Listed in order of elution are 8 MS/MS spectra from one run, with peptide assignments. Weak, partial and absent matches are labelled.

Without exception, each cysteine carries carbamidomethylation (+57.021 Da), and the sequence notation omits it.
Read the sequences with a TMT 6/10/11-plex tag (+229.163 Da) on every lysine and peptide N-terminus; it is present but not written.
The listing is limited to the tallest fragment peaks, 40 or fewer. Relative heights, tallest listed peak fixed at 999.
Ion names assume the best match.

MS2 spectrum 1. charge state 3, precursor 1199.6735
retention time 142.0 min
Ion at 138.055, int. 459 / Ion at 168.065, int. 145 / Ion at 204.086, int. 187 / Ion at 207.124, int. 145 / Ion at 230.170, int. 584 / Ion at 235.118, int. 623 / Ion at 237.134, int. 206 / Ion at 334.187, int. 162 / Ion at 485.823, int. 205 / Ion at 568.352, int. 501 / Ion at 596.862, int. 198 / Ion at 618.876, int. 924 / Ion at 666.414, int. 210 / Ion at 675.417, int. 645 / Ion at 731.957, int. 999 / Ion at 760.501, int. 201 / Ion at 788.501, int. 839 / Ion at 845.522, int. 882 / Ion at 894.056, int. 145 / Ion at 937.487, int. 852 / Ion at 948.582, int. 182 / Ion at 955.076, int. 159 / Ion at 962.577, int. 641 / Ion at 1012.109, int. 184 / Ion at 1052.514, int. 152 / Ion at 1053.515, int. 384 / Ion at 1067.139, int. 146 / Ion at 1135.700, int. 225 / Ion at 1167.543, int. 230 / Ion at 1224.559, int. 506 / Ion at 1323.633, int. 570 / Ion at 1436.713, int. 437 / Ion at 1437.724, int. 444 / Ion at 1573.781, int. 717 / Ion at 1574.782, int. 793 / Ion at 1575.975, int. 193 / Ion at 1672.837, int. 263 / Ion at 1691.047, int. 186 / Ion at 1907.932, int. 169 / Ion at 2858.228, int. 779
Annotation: 937.487 y8 | 1052.514 y9 | 1167.543 y10 | 1224.559 y11 | 1323.633 y12 | 1436.713 y13 | 1573.781 y14 | 1672.837 y15 | 788.501 b3 | 1135.700 b6 | 568.352 b6^2 | 618.876 b7^2 | 675.417 b8^2 | 731.957 b9^2 | 1575.975 b10 | 845.522 b11^2 | 894.056 b12^2 | 962.577 b13^2 | 1012.109 b14^2 | 666.414 b8-H2O^2 | 760.501 a3 | 207.124 internal PH-CO | 235.118 internal PH | 237.134 internal HV | 334.187 internal PHV | 230.170 whole tag | 1053.515 y9 M+1 | 1437.724 y13 M+1 | 1574.782 y14 M+1
Best hit: SNKPIHTIILNPHVHLVGDDAACIAYIR selected as M+1 (confidence 99%)
Mods: only the fixed ones | Formula: C156[13C]8H265N43[15N]2O43S | Theoretical neutral mass: 3594.9863 Da | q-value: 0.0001

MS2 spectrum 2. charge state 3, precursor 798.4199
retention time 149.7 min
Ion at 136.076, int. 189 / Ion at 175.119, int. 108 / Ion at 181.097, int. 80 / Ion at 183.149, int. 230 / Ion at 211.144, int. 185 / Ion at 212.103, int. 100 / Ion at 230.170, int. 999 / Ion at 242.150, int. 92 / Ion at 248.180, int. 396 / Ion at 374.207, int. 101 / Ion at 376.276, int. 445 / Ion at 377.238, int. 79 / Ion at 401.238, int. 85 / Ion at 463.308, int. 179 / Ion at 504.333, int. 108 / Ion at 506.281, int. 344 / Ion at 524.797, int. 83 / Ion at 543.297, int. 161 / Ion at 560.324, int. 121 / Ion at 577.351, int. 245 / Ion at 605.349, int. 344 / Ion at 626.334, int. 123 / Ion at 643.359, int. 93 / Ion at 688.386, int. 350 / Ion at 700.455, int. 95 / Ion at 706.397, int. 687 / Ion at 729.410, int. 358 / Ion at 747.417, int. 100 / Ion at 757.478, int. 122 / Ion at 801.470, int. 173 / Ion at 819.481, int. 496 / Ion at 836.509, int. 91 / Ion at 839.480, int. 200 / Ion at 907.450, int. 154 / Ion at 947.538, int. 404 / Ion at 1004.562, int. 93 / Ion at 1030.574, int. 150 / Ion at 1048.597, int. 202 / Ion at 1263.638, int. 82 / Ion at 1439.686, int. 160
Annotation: 376.276 y1 | 463.308 y2 | 577.351 y3 | 377.238 b1 | 506.281 b2 | 605.349 b3 | 706.397 b4 | 819.481 b5 | 947.538 b6 | 1048.597 b7 | 560.324 y3-NH3 | 747.417 y5-CH4SO | 907.450 y6-CH4SO | 688.386 b4-H2O | 801.470 b5-H2O | 1030.574 b7-H2O | 183.149 internal PL-CO | 211.144 internal PL | 242.150 internal LQ | 374.207 internal PLY | 136.076 immonium Y | 230.170 whole tag
Best hit: FEVTLQTPLYCSM(+15.99)NSK selected as M+1 (confidence 80%) or FEVTLQTP(+15.99)LYCSMNSK selected as M+1 (confidence 10%)

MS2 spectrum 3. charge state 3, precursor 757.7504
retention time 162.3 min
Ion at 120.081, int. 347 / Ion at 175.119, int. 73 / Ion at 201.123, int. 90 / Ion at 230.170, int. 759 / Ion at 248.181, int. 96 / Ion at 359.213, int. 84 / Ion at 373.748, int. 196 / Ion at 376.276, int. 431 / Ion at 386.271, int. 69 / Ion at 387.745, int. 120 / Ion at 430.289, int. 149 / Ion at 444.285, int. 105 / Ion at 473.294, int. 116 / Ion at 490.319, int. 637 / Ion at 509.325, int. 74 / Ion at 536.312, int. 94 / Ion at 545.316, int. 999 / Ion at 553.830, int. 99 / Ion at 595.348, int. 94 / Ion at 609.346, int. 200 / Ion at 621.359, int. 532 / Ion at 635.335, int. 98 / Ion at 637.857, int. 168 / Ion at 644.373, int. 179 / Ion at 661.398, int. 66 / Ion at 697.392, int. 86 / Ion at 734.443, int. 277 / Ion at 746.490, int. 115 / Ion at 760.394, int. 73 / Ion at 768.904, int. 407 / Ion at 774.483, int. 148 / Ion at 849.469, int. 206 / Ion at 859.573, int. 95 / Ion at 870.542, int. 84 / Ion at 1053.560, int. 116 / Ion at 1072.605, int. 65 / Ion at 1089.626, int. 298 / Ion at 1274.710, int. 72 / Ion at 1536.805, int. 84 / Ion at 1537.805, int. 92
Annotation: 376.276 y1 | 490.319 y2 | 621.359 y3 | 734.443 y4 | 849.469 y5 | 1053.560 y7 | 386.271 b1 | 661.398 b4 | 774.483 b5 | 387.745 b5^2 | 444.285 b6^2 | 1089.626 b8 | 545.316 b8^2 | 609.346 b9^2 | 1274.710 b10 | 637.857 b10^2 | 1536.805 b12 | 768.904 b12^2 | 473.294 y2-NH3 | 359.213 y4-NH3^2 | 644.373 b4-NH3 | 870.542 b6-NH3 | 1072.605 b8-NH3 | 536.312 b8-H2O^2 | 760.394 b12-NH3^2 | 746.490 a5 | 201.123 internal LS | 120.081 immonium F | 230.170 whole tag | 1537.805 b12 M+1
Best hit: RFGALLSDQGFDLMNK selected as M+1 (confidence 99%)
Mods: only the fixed ones | Formula: C96[13C]8H166N24[15N]2O28S | Theoretical neutral mass: 2269.2295 Da | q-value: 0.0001

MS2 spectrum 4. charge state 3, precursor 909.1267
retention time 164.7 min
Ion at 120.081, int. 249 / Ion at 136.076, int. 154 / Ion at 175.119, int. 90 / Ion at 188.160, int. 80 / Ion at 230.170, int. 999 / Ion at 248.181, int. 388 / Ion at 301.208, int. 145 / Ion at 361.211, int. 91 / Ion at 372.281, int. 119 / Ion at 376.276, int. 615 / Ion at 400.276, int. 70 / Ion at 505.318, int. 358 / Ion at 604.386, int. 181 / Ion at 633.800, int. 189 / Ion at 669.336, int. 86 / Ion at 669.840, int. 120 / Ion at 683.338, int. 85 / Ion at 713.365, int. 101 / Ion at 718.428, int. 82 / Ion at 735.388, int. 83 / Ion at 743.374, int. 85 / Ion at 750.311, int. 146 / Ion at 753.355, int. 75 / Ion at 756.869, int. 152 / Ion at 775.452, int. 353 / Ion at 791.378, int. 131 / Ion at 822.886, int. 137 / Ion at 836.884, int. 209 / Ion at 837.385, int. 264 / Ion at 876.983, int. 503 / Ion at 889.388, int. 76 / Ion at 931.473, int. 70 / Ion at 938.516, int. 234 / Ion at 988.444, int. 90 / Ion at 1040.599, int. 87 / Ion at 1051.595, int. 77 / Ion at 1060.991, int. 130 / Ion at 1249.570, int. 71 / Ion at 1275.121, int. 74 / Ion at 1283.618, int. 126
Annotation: 376.276 y1 | 505.318 y2 | 604.386 y3 | 718.428 y4 | 775.452 y5 | 938.516 y6 | 1051.595 y7 | 361.211 b1 | 750.311 b4 | 633.800 b8^2 | 683.338 b9^2 | 756.869 b10^2 | 836.884 b11^2 | 889.388 b5-NH3 | 1249.570 b8-NH3 | 120.081 immonium F | 136.076 immonium Y | 230.170 whole tag | 837.385 b11^2 M+1
Best hit: MNCDRVFNVFCLYGNVEK selected as M+2 (confidence 99%)
Mods: only the fixed ones | Formula: C114[13C]8H189N29[15N]2O33S3 | Theoretical neutral mass: 2722.3435 Da | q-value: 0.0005

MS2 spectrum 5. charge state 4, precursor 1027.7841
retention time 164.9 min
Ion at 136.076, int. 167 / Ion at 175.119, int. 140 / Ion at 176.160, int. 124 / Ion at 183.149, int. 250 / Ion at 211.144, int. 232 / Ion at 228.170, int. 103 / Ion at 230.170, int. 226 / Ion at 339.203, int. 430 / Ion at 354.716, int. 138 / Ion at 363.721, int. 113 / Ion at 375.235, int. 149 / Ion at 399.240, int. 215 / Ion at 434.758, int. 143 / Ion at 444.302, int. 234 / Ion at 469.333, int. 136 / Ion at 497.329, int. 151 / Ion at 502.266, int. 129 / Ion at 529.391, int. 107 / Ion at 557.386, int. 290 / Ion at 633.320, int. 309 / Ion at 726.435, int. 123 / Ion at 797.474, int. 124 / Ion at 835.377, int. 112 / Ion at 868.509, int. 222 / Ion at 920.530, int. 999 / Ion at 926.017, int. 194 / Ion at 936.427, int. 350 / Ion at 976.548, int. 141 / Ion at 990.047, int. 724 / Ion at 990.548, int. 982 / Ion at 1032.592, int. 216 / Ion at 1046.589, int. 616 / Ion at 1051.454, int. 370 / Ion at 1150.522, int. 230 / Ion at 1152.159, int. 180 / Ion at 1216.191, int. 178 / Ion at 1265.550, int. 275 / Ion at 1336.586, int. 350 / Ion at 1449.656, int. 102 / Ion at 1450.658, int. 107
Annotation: 175.119 y1 | 375.235 y3 | 633.320 y5 | 835.377 y7 | 936.427 y8 | 1051.454 y9 | 1150.522 y10 | 1265.550 y11 | 1336.586 y12 | 497.329 b3-CH4SO | 726.435 b6-CH4SO | 797.474 b7-CH4SO | 868.509 b8-CH4SO | 339.203 internal QLP | 502.266 internal PLQY | 136.076 immonium Y | 230.170 whole tag
Best hit: M(+15.99)ALGTAAALGSNVIRNEQLPLQYLADVDTSDEESIR selected as M+2 (confidence 80%)

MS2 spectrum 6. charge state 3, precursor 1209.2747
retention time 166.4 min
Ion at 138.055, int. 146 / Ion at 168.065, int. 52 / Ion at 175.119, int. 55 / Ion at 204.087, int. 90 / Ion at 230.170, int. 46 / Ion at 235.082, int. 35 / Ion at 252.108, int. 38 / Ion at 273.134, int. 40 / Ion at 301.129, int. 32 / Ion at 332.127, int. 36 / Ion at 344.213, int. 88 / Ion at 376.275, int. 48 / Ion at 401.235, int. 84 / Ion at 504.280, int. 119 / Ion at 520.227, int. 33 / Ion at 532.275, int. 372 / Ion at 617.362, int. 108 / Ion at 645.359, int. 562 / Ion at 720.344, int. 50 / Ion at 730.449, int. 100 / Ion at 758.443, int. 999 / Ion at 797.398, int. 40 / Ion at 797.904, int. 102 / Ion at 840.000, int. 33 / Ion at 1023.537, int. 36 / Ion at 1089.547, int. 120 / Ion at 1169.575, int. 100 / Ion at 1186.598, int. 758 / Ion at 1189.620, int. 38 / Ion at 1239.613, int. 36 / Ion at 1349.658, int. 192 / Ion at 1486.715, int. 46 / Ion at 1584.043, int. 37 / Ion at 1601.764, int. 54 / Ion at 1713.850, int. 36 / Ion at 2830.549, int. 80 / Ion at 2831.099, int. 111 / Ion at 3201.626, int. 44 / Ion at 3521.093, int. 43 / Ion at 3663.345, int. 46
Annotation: 175.119 y1 | 520.227 y4 | 720.344 y6 | 1186.598 y11 | 1349.658 y12 | 1486.715 y13 | 1713.850 y15 | 344.213 b1 | 401.235 b2 | 532.275 b3 | 645.359 b4 | 758.443 b5 | 252.108 y4-NH3^2 | 1169.575 y11-NH3 | 3201.626 b27-NH3 | 504.280 a3 | 617.362 a4 | 730.449 a5 | 273.134 internal HY-CO | 301.129 internal HY | 332.127 internal PSM(+15.99) | 230.170 whole tag
Best hit: NGMIIPSM(+15.99)YNNLGLFINHYPNGVVTVNCAR selected as M+2 (confidence 65%) or NGMIIPSM(+15.99)YNNLGLFIN(+0.98)HYPNGVVTVNCAR selected as M+1 (confidence 10%) or NGMIIP(+15.99)SMYNNLGLFINHYPNGVVTVNCAR selected as M+2 (confidence 5%)

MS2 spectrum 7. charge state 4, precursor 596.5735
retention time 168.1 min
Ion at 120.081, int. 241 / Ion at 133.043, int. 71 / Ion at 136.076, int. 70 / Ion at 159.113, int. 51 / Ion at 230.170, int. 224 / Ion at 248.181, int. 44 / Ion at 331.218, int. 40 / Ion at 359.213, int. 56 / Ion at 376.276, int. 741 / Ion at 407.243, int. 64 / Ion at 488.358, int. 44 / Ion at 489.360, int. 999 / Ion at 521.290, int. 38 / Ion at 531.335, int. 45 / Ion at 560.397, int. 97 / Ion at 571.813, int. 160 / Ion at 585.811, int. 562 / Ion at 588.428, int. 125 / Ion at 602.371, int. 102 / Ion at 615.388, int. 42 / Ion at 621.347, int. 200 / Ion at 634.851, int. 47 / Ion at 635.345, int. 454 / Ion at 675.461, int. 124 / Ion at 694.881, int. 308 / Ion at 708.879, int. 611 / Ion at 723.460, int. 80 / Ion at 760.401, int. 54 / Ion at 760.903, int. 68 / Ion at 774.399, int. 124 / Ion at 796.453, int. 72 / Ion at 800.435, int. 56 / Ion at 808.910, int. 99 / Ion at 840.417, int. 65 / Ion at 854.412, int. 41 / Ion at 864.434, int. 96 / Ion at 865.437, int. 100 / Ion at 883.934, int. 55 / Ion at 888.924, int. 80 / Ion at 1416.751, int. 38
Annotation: 376.276 y1 | 489.360 y2 | 588.428 y3 | 675.461 y4 | 359.213 b1 | 407.243 b5^2 | 521.290 b7^2 | 585.811 b8^2 | 635.345 b9^2 | 1416.751 b10 | 708.879 b10^2 | 774.399 b11^2 | 854.412 b12^2 | 796.453 b5-NH3 | 888.924 b13-H2O^2 | 331.218 a1 | 120.081 immonium F | 133.043 immonium C(cam) | 230.170 whole tag
Best hit: ELNARPMEVFMCSVLK selected as M+1 (confidence 99%)
Mods: only the fixed ones | Formula: C99[13C]8H178N24[15N]2O28S3 | Theoretical neutral mass: 2381.2675 Da | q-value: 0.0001

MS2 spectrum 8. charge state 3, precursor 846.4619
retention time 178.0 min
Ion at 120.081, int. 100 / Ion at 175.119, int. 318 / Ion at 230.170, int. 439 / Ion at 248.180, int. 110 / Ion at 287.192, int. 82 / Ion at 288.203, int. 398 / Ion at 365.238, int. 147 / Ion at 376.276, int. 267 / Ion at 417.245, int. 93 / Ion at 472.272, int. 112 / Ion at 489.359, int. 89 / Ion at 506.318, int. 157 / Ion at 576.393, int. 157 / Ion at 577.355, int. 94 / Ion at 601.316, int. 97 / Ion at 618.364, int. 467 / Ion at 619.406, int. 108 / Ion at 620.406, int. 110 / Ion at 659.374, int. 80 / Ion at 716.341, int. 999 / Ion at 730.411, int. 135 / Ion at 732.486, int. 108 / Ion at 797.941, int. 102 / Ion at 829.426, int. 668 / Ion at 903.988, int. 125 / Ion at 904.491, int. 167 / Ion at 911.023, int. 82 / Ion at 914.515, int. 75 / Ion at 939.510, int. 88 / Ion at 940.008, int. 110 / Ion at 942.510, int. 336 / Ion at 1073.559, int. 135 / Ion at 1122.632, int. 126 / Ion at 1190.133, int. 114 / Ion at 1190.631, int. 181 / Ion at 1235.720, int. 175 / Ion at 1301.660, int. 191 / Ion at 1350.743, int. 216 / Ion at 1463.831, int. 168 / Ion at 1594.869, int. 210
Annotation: 175.119 y1 | 287.192 b1 | 472.272 b4 | 601.316 b5 | 716.341 b6 | 829.426 b7 | 942.510 b8 | 1073.559 b9 | 1301.660 b11 | 914.515 a8 | 230.170 whole tag
Best hit: GAGGEDLIMLDIYAIEELRAR selected as M+3 (confidence 90%)
Mods: only the fixed ones | Formula: C108[13C]4H185N28[15N]O35S | Theoretical neutral mass: 2533.3413 Da | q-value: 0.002

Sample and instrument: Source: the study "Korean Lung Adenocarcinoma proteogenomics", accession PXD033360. The sample was prepared from Homo sapiens. Experimental condition: material: lung tissue; clinical group: never-smoker lung adenocarcinoma without EGFR or ALK alteration; extract: tryptic peptides, high-pH reversed-phase fraction, global proteome; fraction: 19. For digestion, trypsin was used. How were the spectra acquired? On Q Exactive, using HCD.